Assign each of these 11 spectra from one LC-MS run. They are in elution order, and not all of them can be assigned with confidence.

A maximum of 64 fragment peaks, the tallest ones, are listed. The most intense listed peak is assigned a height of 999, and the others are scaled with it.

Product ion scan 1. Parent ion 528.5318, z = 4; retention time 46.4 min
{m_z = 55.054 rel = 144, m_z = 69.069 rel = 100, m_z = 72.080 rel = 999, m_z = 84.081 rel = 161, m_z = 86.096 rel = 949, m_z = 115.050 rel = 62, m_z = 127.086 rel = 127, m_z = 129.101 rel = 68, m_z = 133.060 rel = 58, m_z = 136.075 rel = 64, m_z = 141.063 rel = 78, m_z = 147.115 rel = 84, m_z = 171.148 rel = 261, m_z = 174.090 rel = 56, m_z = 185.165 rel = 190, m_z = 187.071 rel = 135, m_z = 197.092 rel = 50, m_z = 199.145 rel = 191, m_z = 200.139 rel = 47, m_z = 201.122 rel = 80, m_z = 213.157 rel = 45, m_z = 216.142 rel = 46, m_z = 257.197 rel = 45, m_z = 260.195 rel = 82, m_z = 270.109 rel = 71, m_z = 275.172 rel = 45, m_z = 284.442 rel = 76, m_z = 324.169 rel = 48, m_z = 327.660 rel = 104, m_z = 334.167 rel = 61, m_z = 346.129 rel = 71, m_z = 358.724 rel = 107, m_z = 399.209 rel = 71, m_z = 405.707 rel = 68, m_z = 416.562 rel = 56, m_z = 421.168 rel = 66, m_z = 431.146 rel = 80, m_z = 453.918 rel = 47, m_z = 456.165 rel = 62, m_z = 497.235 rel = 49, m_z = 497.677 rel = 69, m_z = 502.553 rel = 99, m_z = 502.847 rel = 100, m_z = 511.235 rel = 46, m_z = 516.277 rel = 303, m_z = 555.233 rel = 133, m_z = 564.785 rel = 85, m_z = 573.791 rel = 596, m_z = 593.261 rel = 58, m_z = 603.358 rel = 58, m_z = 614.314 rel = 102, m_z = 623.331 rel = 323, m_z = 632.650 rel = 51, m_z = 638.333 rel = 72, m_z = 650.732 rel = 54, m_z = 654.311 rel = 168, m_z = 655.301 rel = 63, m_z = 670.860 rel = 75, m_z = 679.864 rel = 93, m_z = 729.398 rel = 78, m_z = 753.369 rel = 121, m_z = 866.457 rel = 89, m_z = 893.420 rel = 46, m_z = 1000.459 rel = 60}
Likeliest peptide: VVGPDGEVIVN(deam)GEEIRDGKK
Estimated confidence: highly likely, 90%
Modifications: deamidation on N11
Elemental formula: C90H151N25O33
Calculated monoisotopic mass: 2110.0906 Da
Mass error: +3.5 ppm
Measured neutral mass: 2110.098 Da
Stretches of unproven order: G3-E7, G12-E14, R16-K19
Explained peaks:
- 72.080: immonium V
- 86.096: immonium L/I
- 573.791: y10++
- 623.331: y11++
- 516.277: y9++
- 171.148: a2
- 199.145: b2
- 654.311: b7
- 84.081: immonium K-NH3
- 187.071: internal-GE
- 753.369: b8
- 358.724: y6++
- 614.314: y11-H2O++
- 679.864: y12++
- 866.457: b9
- 564.785: y10-H2O++
- 147.115: y1
- 729.398: y13++
- 670.860: y12-H2O++
- 638.333: y18+++
- 270.109: internal-GPD
- 129.101: y1-H2O
- 603.358: y5
- 257.197: y2-H2O

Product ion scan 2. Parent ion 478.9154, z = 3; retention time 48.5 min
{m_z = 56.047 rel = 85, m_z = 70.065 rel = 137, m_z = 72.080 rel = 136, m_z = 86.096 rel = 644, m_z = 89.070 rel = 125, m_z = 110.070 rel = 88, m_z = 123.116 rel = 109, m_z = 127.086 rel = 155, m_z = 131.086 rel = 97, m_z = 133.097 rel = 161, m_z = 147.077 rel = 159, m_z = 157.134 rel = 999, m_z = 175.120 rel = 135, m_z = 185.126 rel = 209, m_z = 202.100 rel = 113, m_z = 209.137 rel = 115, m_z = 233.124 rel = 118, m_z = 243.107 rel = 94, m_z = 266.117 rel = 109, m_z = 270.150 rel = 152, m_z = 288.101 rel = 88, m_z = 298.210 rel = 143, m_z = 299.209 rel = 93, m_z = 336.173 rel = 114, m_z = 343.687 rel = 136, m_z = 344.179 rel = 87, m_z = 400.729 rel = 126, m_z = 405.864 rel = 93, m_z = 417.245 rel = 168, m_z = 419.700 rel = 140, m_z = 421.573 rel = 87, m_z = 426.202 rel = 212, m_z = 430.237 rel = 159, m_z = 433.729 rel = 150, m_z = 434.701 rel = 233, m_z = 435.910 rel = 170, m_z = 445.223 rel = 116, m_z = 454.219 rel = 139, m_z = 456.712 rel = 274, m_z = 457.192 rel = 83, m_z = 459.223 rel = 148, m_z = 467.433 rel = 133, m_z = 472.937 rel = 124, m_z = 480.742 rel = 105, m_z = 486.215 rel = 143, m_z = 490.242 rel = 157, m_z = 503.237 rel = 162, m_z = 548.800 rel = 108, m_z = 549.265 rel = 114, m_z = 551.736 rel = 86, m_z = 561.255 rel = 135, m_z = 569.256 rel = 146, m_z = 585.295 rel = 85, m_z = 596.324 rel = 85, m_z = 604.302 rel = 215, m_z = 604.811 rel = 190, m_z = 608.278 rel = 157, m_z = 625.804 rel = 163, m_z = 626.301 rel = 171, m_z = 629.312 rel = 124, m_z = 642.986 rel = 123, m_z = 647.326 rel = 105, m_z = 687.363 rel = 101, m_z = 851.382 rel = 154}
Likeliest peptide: AIIDK(carb)GM(ox)ETLER
Estimated confidence: about even, 50%
Runners-up: (carb)-AIIDKGM(ox)ETLER, less likely, 10%; something unlisted, about even, 40%
The doubt is over which residue is modified.
Measured neutral mass: 1433.724 Da
Explained peaks, taking the likeliest candidate:
- 157.134: a2
- 86.096: immonium L/I
- 426.202: y7++
- 185.126: b2
- 626.301: y10++ 13C
- 417.245: y3
- 625.804: y10++
- 503.237: y8-NH3++
- 851.382: y7
- 459.223: b8++
- 569.256: y9++
- 298.210: b3
- 175.120: y1
- 629.312: y5-H2O
- 647.326: y5
- 344.179: internal-ETL

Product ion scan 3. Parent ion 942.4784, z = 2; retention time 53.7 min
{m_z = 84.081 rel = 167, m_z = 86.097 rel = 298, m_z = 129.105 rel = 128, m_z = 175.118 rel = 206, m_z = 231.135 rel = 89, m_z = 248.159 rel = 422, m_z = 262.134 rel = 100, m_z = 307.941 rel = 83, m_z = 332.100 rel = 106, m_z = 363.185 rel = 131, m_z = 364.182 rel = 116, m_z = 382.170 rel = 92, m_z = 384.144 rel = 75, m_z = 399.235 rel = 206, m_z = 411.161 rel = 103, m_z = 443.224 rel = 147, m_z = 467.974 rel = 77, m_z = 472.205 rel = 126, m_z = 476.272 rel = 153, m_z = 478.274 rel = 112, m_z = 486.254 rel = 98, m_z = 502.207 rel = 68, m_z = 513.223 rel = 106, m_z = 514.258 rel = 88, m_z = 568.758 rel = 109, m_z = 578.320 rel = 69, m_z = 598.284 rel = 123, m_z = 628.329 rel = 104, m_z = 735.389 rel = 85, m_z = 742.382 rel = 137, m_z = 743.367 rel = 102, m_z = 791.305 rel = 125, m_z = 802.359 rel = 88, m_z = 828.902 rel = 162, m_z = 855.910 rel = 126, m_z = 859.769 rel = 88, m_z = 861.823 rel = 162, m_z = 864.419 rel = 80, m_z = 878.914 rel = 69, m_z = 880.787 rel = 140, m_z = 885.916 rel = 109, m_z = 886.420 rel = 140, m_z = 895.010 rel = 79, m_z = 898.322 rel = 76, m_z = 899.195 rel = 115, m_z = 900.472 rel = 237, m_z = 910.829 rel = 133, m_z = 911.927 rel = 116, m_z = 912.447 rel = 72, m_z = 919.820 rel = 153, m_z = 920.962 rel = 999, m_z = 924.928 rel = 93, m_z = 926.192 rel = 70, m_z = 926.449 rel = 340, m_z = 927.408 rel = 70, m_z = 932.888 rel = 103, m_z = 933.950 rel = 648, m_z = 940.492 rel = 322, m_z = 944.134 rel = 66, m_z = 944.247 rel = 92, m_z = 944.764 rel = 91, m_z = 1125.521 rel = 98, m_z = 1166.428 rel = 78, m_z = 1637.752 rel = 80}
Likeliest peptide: LNK(carb)DSDEVVVHELDTK
Estimated confidence: highly likely, 90%
Modifications: carbamylation on K3
Elemental formula: C79H130N22O31
Calculated monoisotopic mass: 1882.9272 Da
Mass error: +8.0 ppm
Measured neutral mass: 1882.942 Da
Stretches of unproven order: S5-V8, H11-E12, T15-K16
Explained peaks:
- 933.950: precursor-NH3++
- 248.159: y2
- 940.492: y8
- 86.097: immonium L/I
- 399.235: b3
- 84.081: immonium K-NH3
- 828.902: y14++
- 476.272: y4
- 886.420: y15++ 13C
- 742.382: y6
- 363.185: y3
- 885.916: y15++
- 743.367: y13++
- 1125.521: b10-NH3
- 231.135: y2-NH3
- 514.258: b4
- 927.408: b8-NH3

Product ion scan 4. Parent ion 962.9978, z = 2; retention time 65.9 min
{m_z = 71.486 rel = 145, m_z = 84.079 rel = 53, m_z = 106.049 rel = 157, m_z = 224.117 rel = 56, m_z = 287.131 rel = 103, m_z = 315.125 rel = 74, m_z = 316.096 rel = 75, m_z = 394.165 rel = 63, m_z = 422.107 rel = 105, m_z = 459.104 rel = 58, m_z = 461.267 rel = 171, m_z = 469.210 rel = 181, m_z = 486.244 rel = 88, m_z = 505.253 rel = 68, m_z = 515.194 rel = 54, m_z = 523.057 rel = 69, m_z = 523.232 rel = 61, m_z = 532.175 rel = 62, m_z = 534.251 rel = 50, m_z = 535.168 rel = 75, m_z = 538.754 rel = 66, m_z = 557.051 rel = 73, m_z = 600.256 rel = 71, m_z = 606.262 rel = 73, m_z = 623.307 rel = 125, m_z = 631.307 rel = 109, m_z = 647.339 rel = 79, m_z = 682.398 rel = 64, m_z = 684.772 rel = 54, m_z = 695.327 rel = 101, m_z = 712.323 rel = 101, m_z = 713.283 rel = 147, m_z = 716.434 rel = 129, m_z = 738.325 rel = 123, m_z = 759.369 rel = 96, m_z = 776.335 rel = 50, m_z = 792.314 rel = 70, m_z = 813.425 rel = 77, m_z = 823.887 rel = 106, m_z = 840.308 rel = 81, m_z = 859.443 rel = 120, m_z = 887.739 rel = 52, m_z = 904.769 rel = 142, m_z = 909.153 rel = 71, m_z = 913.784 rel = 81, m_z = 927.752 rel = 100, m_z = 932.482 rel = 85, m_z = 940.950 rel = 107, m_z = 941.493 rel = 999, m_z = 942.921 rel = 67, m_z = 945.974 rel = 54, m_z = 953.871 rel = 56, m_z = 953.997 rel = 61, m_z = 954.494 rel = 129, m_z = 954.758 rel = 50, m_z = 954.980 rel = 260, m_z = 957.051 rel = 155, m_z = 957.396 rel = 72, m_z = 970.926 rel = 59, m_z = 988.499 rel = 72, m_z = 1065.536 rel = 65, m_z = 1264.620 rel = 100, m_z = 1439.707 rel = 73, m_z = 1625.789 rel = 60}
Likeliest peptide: K(carb)QWHDLGVSDALAGTGVK
Estimated confidence: about even, 40%
Runners-up: something unlisted, about even, 60%
Measured neutral mass: 1923.981 Da
Explained peaks:
- 461.267: y5
- 716.434: y8
- 954.494: precursor-NH3++
- 623.307: b4
- 738.325: b5
- 486.244: b3
- 813.425: y16++
- 953.997: precursor-H2O++
- 84.079: immonium K-NH3

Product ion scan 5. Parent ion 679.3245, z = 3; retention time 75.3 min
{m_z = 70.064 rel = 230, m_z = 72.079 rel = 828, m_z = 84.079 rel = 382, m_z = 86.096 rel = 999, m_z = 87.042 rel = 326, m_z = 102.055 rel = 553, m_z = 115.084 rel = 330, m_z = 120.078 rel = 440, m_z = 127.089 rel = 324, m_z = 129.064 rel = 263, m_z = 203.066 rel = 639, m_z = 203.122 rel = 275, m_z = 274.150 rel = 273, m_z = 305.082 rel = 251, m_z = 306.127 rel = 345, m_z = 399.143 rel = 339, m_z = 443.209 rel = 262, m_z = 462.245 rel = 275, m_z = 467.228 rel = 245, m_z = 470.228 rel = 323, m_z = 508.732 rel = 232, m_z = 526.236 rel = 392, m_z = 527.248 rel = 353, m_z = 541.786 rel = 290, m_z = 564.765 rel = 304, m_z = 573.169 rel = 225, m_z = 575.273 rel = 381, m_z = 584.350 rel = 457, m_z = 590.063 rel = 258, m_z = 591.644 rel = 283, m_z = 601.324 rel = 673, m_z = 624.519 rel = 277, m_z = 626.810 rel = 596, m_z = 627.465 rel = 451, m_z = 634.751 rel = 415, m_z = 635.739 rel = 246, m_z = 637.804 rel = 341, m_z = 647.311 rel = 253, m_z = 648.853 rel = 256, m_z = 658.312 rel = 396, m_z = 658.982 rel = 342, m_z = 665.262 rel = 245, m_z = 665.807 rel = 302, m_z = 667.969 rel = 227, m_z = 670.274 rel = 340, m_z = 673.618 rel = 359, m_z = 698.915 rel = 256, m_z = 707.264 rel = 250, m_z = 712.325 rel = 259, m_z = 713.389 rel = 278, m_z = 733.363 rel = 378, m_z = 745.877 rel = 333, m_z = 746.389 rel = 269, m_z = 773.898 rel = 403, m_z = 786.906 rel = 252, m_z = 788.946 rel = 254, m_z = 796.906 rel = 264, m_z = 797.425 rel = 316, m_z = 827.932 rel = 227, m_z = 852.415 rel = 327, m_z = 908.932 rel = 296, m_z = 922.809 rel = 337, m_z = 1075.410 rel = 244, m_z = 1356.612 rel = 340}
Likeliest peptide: no confident match
Measured neutral mass: 2034.952 Da

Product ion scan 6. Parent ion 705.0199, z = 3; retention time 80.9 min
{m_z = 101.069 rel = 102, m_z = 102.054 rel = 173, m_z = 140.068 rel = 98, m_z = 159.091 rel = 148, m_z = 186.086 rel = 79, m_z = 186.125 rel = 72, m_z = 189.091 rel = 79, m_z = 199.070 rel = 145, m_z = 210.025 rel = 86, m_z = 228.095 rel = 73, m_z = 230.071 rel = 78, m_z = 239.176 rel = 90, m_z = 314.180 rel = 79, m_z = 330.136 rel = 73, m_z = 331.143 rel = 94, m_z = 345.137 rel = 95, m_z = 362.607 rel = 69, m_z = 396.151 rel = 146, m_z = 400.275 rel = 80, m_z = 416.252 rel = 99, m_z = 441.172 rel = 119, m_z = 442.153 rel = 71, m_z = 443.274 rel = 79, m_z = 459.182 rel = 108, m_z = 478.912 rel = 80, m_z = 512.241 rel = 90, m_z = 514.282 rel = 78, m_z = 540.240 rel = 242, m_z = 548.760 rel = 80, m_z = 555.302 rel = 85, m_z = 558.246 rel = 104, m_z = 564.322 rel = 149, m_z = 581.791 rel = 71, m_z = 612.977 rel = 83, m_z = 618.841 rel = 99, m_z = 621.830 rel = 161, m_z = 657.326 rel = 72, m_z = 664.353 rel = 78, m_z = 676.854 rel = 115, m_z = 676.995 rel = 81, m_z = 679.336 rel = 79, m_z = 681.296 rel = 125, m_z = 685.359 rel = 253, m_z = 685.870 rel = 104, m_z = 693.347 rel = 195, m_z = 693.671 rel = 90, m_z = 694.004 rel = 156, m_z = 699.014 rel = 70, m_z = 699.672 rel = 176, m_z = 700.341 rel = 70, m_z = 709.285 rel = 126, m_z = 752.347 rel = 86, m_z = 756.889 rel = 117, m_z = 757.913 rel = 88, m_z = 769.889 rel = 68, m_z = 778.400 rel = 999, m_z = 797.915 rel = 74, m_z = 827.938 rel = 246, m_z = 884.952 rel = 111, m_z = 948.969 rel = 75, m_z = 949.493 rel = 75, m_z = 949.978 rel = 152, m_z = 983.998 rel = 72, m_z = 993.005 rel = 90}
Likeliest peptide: ESGANVWQDVADRLEK(carb)PR
Estimated confidence: less likely, 30%
Runners-up: something unlisted, more likely than not, 70%
Measured neutral mass: 2112.038 Da
Explained peaks:
- 778.400: y12++
- 685.359: y11++
- 827.938: y13++
- 540.240: b6-H2O
- 102.054: a1
- 159.091: immonium W
- 199.070: b2-H2O
- 441.172: b5-H2O
- 676.854: y11-NH3++
- 884.952: y14++
- 459.182: b5
- 558.246: b6
- 101.069: immonium Q
- 345.137: b4
- 555.302: y9-NH3++
- 186.086: internal-AN
- 189.091: a2
- 443.274: y3
- 514.282: y8++
- 948.969: y16++
- 330.136: internal-SGAN
- 983.998: y17-NH3++
- 442.153: b5-NH3
- 699.014: precursor-H2O+++
- 769.889: y12-NH3++

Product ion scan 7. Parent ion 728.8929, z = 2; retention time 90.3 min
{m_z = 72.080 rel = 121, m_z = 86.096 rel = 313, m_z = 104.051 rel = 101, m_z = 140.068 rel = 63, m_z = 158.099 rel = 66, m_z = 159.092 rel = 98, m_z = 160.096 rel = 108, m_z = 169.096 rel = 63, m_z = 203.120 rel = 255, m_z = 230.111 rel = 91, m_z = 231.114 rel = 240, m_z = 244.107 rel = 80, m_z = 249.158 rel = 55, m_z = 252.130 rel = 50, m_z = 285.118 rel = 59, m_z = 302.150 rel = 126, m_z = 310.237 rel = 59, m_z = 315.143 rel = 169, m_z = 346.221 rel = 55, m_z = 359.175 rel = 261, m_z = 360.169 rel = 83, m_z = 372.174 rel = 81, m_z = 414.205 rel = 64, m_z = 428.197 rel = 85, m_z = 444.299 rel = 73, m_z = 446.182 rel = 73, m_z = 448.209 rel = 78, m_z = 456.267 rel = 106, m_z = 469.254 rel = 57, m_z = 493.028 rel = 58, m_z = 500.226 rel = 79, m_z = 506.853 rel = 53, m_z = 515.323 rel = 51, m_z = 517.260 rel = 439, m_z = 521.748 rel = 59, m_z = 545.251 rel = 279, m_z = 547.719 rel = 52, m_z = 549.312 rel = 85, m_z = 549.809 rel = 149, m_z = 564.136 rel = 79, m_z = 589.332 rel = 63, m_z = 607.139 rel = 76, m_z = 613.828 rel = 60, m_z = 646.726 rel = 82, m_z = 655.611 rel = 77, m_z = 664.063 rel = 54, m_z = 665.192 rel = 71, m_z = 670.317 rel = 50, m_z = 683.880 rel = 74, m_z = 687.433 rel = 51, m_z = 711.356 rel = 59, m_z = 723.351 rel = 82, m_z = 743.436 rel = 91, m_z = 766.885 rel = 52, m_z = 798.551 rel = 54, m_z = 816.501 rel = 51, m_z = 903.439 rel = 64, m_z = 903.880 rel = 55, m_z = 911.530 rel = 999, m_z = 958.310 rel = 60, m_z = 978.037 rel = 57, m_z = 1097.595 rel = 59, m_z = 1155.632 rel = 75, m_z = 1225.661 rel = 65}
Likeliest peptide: MVAGWPADLAVIGR selected as M+1
Estimated confidence: almost certain, 99%
Modifications: none
Elemental formula: C66H106N18O17S
Calculated monoisotopic mass: 1454.7704 Da
Measured neutral mass: 1455.771 Da (M+1 peak)
Stretches of unproven order: M1-V2, P6-A7, D8-L9, V11-R14
Explained peaks:
- 911.530: y9
- 517.260: a5
- 86.096: immonium L/I
- 545.251: b5
- 359.175: b4
- 203.120: a2
- 231.114: b2
- 315.143: internal-AGW
- 549.809: y10++ 13C
- 302.150: b3
- 72.080: immonium V
- 456.267: y9++
- 104.051: immonium M
- 159.092: immonium W
- 743.436: y7
- 549.312: y10++
- 244.107: internal-GW
- 444.299: y4
- 1225.661: y12
- 169.096: internal-PA
- 1097.595: y10
- 515.323: y5

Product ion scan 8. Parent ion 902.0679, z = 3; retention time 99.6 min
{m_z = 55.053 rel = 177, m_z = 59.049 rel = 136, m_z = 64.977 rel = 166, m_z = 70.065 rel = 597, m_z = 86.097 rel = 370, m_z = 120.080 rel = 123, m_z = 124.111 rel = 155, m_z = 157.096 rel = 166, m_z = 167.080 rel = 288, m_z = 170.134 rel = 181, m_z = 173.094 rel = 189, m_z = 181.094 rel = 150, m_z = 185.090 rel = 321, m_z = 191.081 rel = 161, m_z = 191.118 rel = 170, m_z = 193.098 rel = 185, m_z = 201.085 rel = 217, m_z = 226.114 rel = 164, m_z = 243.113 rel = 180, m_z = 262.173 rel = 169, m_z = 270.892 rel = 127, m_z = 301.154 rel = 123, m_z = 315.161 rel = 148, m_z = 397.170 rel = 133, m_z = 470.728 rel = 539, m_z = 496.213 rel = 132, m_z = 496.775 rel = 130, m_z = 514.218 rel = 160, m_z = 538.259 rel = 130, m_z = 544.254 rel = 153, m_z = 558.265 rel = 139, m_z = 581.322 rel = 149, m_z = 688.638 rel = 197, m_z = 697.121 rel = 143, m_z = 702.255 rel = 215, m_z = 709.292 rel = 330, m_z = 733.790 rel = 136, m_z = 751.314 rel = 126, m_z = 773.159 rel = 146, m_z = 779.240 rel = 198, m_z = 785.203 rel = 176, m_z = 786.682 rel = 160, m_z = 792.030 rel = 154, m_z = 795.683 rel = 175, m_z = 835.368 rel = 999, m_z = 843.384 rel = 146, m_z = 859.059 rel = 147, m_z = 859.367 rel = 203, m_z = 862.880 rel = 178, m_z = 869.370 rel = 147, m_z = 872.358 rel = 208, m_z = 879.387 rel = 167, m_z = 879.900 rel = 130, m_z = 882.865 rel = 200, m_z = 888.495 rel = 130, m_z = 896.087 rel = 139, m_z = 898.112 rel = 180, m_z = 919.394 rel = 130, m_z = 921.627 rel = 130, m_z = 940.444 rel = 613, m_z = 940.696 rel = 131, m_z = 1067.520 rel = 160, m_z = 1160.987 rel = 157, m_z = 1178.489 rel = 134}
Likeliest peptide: EAPSFTSFNPTEGETFPFGTSEFR, carrying a sodium ion in place of a proton (+21.982 Da) at an undetermined site
Estimated confidence: about even, 40%
Runners-up: something unlisted, about even, 60%
Measured neutral mass: 2703.182 Da
Explained peaks:
- 835.368: y22+++
- 940.444: y8
- 70.065: immonium P
- 470.728: y8++
- 201.085: b2
- 173.094: a2
- 226.114: y3++
- 514.218: b5-H2O
- 544.254: y9++
- 843.384: y7
- 919.394: y16++
- 538.259: y4
- 120.080: immonium F

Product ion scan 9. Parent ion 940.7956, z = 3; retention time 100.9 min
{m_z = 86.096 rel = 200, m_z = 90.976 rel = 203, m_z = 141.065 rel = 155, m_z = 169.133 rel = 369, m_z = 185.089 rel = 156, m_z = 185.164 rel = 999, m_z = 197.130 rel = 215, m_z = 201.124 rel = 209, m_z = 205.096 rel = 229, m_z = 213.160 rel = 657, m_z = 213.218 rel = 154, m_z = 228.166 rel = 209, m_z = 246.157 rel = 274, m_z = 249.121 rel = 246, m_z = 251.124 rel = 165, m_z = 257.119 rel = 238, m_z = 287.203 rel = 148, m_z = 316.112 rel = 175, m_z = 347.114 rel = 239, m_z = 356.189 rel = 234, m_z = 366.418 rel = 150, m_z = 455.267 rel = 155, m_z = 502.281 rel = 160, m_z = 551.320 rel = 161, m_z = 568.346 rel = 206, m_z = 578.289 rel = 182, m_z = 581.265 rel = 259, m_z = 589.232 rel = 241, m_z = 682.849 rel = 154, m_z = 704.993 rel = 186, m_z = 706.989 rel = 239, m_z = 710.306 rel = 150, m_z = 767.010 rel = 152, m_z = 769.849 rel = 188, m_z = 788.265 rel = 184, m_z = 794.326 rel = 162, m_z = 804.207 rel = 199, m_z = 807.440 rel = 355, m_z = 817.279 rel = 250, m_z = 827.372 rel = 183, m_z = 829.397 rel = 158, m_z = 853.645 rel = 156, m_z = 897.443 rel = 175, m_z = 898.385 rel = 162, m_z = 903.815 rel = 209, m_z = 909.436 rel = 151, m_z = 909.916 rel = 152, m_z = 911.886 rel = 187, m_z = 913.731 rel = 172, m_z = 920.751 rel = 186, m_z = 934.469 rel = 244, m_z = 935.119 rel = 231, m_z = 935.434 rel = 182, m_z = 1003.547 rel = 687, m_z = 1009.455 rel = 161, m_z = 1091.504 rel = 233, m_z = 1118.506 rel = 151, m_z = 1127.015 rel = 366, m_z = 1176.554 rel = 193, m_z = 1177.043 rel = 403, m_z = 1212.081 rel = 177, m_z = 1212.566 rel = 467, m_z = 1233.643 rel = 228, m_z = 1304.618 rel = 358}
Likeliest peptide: IVGQAVADYLADEGYTEPVLIGYDAR and a sodium ion in place of a proton (+21.982 Da), position not fixed by the fragments
Estimated confidence: about even, 40%
Runners-up: something unlisted, about even, 60%
Measured neutral mass: 2819.365 Da
Explained peaks:
- 185.164: a2
- 1003.547: y9
- 213.160: b2
- 1127.015: y20++
- 1304.618: y24++
- 807.440: y7
- 246.157: y2
- 581.265: y5
- 1091.504: y19++
- 935.119: precursor-NH3+++
- 1233.643: y11
- 568.346: b6
- 86.096: immonium L/I
- 1176.554: y21++
- 1212.081: y22++
- 316.112: internal-ADE
- 551.320: b6-NH3
- 502.281: y9++
- 1118.506: y20-NH3++

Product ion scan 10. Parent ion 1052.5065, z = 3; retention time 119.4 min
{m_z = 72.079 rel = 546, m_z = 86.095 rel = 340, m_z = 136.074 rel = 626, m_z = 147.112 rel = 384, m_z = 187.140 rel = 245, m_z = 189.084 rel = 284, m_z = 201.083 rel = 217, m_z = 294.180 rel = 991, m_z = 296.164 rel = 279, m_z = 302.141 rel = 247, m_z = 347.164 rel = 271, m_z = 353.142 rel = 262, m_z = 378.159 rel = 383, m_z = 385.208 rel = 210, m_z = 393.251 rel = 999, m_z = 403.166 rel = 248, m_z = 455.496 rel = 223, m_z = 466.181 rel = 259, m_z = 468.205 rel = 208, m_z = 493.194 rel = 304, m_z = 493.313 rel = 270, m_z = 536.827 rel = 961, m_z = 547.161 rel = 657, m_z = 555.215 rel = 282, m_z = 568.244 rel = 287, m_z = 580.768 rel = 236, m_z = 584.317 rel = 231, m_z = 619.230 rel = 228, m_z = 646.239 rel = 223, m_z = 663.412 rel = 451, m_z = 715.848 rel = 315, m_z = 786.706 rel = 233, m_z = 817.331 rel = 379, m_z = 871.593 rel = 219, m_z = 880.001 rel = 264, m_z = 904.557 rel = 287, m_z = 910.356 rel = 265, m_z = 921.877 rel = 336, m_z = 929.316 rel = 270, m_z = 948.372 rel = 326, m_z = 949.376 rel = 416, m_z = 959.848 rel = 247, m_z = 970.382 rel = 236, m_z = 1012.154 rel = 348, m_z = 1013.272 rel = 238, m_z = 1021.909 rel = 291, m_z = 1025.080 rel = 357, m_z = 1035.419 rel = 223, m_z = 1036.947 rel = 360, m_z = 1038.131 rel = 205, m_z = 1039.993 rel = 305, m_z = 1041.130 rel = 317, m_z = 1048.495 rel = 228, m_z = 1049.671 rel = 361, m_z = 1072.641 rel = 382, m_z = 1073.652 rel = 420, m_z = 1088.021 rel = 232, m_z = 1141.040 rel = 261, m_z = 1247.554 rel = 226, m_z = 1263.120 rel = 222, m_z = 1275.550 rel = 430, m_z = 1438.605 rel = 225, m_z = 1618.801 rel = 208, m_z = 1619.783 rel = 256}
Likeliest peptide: MAAEEGVEMLVDYVDSDNDPALQK(carb)VVFK
Estimated confidence: about even, 40%
Runners-up: something unlisted, about even, 60%
Measured neutral mass: 3154.498 Da
Explained peaks:
- 393.251: y3
- 294.180: y2
- 536.827: y9++
- 136.074: immonium Y
- 72.079: immonium V
- 663.412: y5
- 1275.550: b12
- 1073.652: y9 13C
- 147.112: y1
- 1072.641: y9
- 817.331: b8
- 86.095: immonium L/I
- 948.372: b9
- 493.194: internal-DYVD
- 904.557: y7
- 403.166: b4
- 1247.554: a12
- 1438.605: b13
- 1618.801: y14

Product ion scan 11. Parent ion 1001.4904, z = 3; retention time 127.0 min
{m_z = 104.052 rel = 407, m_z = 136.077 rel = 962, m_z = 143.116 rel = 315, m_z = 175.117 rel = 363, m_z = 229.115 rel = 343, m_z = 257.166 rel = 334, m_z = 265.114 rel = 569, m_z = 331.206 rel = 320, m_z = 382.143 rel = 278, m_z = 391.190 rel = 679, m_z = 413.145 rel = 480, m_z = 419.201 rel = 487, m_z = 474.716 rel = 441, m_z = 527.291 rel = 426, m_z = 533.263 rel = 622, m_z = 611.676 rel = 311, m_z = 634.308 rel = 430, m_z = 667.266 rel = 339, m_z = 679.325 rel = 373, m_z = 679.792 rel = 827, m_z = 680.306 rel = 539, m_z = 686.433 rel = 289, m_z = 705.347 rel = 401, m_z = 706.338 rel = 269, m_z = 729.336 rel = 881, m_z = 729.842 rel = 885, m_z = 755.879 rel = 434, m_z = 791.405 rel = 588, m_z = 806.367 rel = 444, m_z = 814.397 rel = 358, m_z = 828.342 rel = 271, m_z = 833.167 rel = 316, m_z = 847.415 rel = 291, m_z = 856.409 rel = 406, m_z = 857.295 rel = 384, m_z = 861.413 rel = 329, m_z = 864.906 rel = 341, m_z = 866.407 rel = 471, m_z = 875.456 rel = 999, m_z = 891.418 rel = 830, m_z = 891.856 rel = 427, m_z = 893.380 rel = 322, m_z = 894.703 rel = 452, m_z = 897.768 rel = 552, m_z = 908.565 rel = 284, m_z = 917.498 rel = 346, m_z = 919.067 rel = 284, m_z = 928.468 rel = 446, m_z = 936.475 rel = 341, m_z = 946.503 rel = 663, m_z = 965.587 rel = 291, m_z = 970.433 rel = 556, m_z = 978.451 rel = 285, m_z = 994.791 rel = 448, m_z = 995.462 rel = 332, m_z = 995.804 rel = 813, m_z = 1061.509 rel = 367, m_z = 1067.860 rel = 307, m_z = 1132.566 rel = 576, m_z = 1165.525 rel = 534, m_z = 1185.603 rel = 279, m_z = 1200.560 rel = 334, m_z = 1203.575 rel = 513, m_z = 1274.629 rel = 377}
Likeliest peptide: TYGQK(carb)AVDSMYAVVATAAADAGLATAASER
Estimated confidence: more likely than not, 75%
Runners-up: (carb)-TYGQKAVDSMYAVVATAAADAGLATAASER, less likely, 10%; something unlisted, less likely, 15%
The doubt is over which residue is modified.
Measured neutral mass: 3001.449 Da
Explained peaks, taking the likeliest candidate:
- 875.456: y9
- 136.077: immonium Y
- 729.842: b13++ 13C
- 729.336: b13++
- 891.418: b17-H2O++
- 679.792: b12++
- 995.804: precursor-NH3+++
- 391.190: y3
- 946.503: y10
- 533.263: y5
- 791.405: b7
- 1132.566: y12
- 265.114: b2
- 1203.575: y13
- 928.468: y10-H2O
- 634.308: y6
- 104.052: immonium M
- 856.409: b16-NH3++
- 705.347: y7
- 1274.629: y14
- 679.325: y15-H2O++
- 1061.509: y11
- 175.117: y1
- 814.397: b15++
- 864.906: b16++
- 995.462: precursor-H2O+++
- 1185.603: y13-H2O
- 382.143: internal-SMY

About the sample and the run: The sample derives from Haloferax mediterranei ATCC 33500. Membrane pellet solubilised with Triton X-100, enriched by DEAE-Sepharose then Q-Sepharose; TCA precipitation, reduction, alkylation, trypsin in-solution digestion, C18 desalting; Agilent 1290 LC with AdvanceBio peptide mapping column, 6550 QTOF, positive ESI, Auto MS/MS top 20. Recorded for this sample: strain: R-4 (ATCC 33500); material: membrane fraction (detergent micelles); genotype: wild type; treatment: anaerobic with 50 mM nitrate (denitrifying); time: 6 days anaerobic incubation; medium: 20% salt water with 0.5% yeast extract; extract: Triton X-100 solubilised membrane proteins; method: reversed-phase peptide LC, positive ESI QTOF, Auto MS/MS. The peptides result from digestion with trypsin. Acquired with CID fragmentation.